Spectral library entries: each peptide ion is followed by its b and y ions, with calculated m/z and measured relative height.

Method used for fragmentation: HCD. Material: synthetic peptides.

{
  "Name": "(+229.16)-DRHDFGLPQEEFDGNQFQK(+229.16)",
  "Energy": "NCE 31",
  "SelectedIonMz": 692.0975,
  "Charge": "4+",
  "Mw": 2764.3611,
  "peak_mz": [252.671, 319.682, 326.205, 345.197, 376.276, 377.196, 390.234, 432.561, 447.256, 450.730, 475.576, 479.241, 501.298, 504.334, 518.590, 535.783, 584.309, 605.955, 624.962, 638.357, 648.338, 651.403, 662.976, 705.662, 712.860, 753.384, 754.685, 777.381, 779.461, 850.915, 893.504, 900.453, 908.429, 936.939, 950.526, 957.474, 993.961, 1057.990, 1065.553, 1070.558, 1131.524, 1212.621],
  "i": [5, 1, 8, 4, 68, 7, 2, 2, 1, 2, 5, 6, 2, 100, 3, 78, 6, 3, 2, 2, 44, 73, 5, 23, 48, 7, 4, 86, 9, 27, 2, 4, 44, 24, 4, 2, 33, 21, 4, 14, 3, 1],
  "annotation": ["y2++", "b3++", "y3++", "b1", "y1", "b4++", "y4++", "b9+++", "y5++", "b5++", "b10+++", "b6++", "b2", "y2", "b11+++", "b7++", "b8++", "b13+++", "b14+++", "b3", "b9++", "y3", "b15+++", "b16+++", "b10++", "b4", "b17+++", "b11++", "y4", "b12++", "y5", "b5", "b13++", "b14++", "y6", "b6", "b15++", "b16++", "y7", "b7", "b17++", "y8"]
}

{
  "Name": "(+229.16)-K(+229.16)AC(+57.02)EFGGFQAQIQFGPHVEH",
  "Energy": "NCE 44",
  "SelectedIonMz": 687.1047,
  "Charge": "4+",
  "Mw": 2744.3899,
  "peak_mz": [156.077, 261.127, 285.119, 294.218, 309.653, 329.736, 338.164, 384.188, 409.752, 464.234, 474.273, 521.247, 547.807, 576.318, 587.428, 604.829, 618.299, 658.465, 675.321, 678.363, 742.392, 777.911, 818.496, 822.389, 841.940, 947.538, 1064.556, 1094.607, 1151.628, 1208.650, 1355.718],
  "i": [37, 2, 8, 4, 2, 4, 2, 10, 10, 2, 38, 9, 17, 38, 7, 100, 6, 2, 6, 24, 17, 4, 1, 3, 1, 3, 1, 1, 2, 4, 2],
  "annotation": ["y1", "y4++", "y2", "b1++", "y5++", "b2++", "y6++", "y3", "b3++", "y12+++", "b4++", "y4", "b5++", "b6++", "b1", "b7++", "y5", "b2", "y6", "b8++", "b9++", "b10++", "b3", "y7", "b11++", "b4", "b15++", "b5", "b6", "b7", "b8"]
}

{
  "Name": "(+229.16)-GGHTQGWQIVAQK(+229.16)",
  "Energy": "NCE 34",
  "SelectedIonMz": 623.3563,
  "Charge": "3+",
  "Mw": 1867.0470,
  "peak_mz": [241.140, 252.671, 291.664, 344.213, 355.693, 376.276, 384.204, 477.243, 481.272, 504.334, 541.272, 575.371, 582.320, 597.815, 647.349, 674.440, 710.378, 767.400, 787.524, 915.582, 953.479, 1081.538, 1158.683],
  "i": [2, 1, 2, 1, 13, 22, 33, 26, 10, 24, 100, 57, 6, 21, 3, 41, 6, 7, 15, 5, 5, 2, 1],
  "annotation": ["b3++", "y2++", "b4++", "b2", "b5++", "y1", "b6++", "b7++", "b3", "y2", "b8++", "y3", "b4", "b9++", "b10++", "y4", "b5", "b6", "y5", "y6", "b7", "b8", "y8"]
}

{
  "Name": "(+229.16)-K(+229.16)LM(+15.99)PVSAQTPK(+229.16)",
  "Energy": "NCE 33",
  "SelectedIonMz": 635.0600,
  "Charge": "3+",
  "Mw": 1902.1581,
  "peak_mz": [237.168, 350.760, 376.276, 424.277, 473.328, 522.338, 565.854, 574.376, 601.373, 665.402, 702.435, 715.926, 773.472, 860.504],
  "i": [10, 10, 20, 40, 100, 30, 20, 30, 10, 20, 20, 10, 10, 30],
  "annotation": ["y2++", "b2++", "y1", "b3++", "y2", "b5++", "b6++", "y3", "b7++", "b8++", "y4", "b9++", "y5", "y6"]
}

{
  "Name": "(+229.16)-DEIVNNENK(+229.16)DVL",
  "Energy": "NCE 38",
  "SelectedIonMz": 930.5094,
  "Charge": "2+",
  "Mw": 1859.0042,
  "peak_mz": [231.170, 345.197, 346.197, 474.240, 587.324, 686.392, 703.455, 757.914, 758.414, 800.435, 815.428, 817.498, 864.962, 914.478, 946.541, 1043.521, 1060.584, 1157.564, 1174.627, 1273.695, 1386.779, 1515.822],
  "i": [3, 53, 4, 100, 64, 35, 11, 9, 5, 18, 80, 17, 10, 9, 7, 18, 9, 10, 17, 12, 4, 3],
  "annotation": ["y2", "b1", "y3", "b2", "b3", "b4", "y4", "b9++", "y11++", "b5", "b10++", "y5", "b11++", "b6", "y6", "b7", "y7", "b8", "y8", "y9", "y10", "y11"]
}

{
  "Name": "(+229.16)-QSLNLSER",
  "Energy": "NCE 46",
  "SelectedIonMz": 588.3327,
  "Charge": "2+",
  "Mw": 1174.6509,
  "peak_mz": [175.119, 304.162, 358.229, 391.194, 445.261, 504.278, 558.345, 618.321, 672.388, 731.405, 785.472, 818.437, 872.504],
  "i": [100, 10, 43, 11, 66, 10, 40, 7, 83, 6, 9, 14, 3],
  "annotation": ["y1", "y2", "b1", "y3", "b2", "y4", "b3", "y5", "b4", "y6", "b5", "y7", "b6"]
}

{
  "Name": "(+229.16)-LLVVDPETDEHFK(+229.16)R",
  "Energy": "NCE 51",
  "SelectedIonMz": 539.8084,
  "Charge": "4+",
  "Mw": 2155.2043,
  "peak_mz": [175.119, 340.226, 343.254, 408.756, 456.338, 473.277, 530.790, 532.377, 555.407, 581.314, 645.836, 654.475, 679.445, 694.362, 769.502, 816.504],
  "i": [14, 1, 92, 8, 100, 9, 2, 1, 43, 4, 3, 3, 1, 2, 4, 1],
  "annotation": ["y1", "y3++", "b1", "y4++", "b2", "y5++", "y6++", "y2", "b3", "y7++", "y8++", "b4", "y3", "y9++", "b5", "y4"]
}

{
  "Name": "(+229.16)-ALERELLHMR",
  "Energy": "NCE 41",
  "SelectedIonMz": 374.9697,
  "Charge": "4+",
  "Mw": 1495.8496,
  "peak_mz": [175.119, 222.113, 301.207, 306.159, 350.221, 414.291, 414.742, 443.218, 471.285, 543.334, 556.302, 669.386],
  "i": [100, 20, 54, 79, 97, 28, 42, 40, 12, 29, 9, 4],
  "annotation": ["y1", "y3++", "b1", "y2", "b4++", "b2", "b5++", "y3", "b6++", "b3", "y4", "y5"]
}

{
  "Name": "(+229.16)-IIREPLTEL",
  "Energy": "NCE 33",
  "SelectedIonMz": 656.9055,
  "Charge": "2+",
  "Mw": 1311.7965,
  "peak_mz": [132.102, 261.145, 343.254, 362.192, 371.245, 419.771, 456.338, 476.313, 526.837, 572.329, 591.358, 612.439, 741.482, 857.473, 951.619, 970.557, 1052.667, 1181.709],
  "i": [5, 5, 16, 9, 18, 5, 5, 16, 24, 14, 100, 6, 11, 4, 7, 16, 4, 1],
  "annotation": ["y1", "y2", "b1", "y3", "b4++", "b5++", "b2", "b6++", "b7++", "y5", "b8++", "b3", "b4", "y7", "b6", "y8", "b7", "b8"]
}

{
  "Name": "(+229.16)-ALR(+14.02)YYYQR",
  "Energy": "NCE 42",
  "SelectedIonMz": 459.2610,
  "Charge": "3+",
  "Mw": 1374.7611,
  "peak_mz": [175.119, 292.708, 301.207, 303.178, 374.239, 414.291, 455.771, 466.241, 481.746, 537.303, 538.288, 601.332, 629.304, 792.367, 910.535, 1073.598],
  "i": [100, 36, 80, 19, 24, 43, 30, 48, 2, 9, 9, 14, 55, 46, 3, 2],
  "annotation": ["y1", "b3++", "b1", "y2", "b4++", "b2", "b5++", "y3", "y6++", "b6++", "y7++", "b7++", "y4", "y5", "b5", "b6"]
}

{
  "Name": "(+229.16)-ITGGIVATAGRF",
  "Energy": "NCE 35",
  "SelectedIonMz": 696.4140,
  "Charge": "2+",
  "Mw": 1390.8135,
  "peak_mz": [166.086, 322.187, 343.254, 379.209, 444.302, 450.246, 501.323, 551.294, 558.345, 613.875, 671.429, 721.399, 770.497, 834.483, 841.534, 891.505, 942.582, 948.526, 1013.619, 1049.574, 1070.641],
  "i": [5, 3, 100, 5, 25, 7, 8, 6, 18, 40, 49, 10, 27, 3, 17, 5, 9, 16, 3, 54, 4],
  "annotation": ["y1", "y2", "b1", "y3", "b2", "y4", "b3", "y5", "b4", "b11++", "b5", "y7", "b6", "y8", "b7", "y9", "b8", "y10", "b9", "y11", "b10"]
}

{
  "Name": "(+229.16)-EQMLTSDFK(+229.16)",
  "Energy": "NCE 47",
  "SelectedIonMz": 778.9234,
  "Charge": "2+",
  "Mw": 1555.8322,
  "peak_mz": [359.213, 376.276, 487.271, 523.344, 618.312, 638.371, 725.403, 731.396, 826.451, 832.444, 939.535, 1034.503],
  "i": [100, 23, 100, 35, 37, 3, 5, 10, 3, 3, 2, 4],
  "annotation": ["b1", "y1", "b2", "y2", "b3", "y3", "y4", "b4", "y5", "b5", "y6", "b7"]
}

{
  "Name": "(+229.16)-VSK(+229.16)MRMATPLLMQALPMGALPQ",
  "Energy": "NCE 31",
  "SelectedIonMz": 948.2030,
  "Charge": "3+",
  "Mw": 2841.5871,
  "peak_mz": [147.076, 244.129, 329.239, 357.213, 682.401, 713.365, 787.470, 844.012, 909.532, 973.561, 1009.080, 1065.622, 1179.669, 1208.179, 1243.698, 1300.240, 1363.795],
  "i": [13, 100, 1, 6, 1, 4, 3, 8, 9, 16, 46, 54, 3, 6, 19, 11, 1],
  "annotation": ["y1", "y2", "b1", "y3", "b8++", "y7", "b10++", "b11++", "b12++", "b13++", "b14++", "b15++", "b17++", "b18++", "b19++", "b20++", "b8"]
}